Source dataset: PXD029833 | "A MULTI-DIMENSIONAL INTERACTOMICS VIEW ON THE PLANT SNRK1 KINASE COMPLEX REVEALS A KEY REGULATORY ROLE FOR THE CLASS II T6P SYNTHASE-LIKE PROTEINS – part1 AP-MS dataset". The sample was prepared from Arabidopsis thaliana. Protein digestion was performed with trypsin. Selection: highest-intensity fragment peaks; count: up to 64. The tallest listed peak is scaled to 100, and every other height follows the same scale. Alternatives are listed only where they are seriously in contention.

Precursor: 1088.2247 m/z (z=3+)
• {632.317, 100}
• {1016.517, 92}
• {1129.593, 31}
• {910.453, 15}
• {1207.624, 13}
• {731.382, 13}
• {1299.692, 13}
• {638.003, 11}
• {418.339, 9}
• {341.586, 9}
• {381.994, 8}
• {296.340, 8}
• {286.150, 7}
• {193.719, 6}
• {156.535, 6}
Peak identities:
y5: 632.317
y6: 731.382
y9: 1016.517
y10: 1129.593
y12: 1299.692
b8: 910.453
b11: 1207.624
Best match: LPRPTTEDTPVVSNPTEEGLLGDIVPQTMR (60%)